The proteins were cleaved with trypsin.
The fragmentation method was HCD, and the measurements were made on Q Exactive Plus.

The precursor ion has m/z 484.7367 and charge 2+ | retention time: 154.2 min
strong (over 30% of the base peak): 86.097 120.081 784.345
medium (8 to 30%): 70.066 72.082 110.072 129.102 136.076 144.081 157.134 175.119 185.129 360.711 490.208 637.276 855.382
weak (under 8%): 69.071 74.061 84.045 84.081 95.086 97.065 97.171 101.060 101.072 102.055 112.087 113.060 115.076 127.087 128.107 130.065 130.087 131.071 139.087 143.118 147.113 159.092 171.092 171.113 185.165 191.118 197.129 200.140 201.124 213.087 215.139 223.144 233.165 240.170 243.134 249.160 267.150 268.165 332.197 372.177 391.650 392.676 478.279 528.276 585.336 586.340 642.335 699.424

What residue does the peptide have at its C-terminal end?
It is arginine (R).

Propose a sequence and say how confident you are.
IAFFSC(nem)R, 99%

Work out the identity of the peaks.
- 86.097: immonium L/I
- 120.081: immonium F
- 784.345: y5
- 157.134: a2
- 185.129: b2
- 855.382: y6
- 637.276: y4
- 175.119: y1
- 490.208: y3
- 392.676: y5²⁺
- 112.087: immonium R-NH3
- 332.197: b3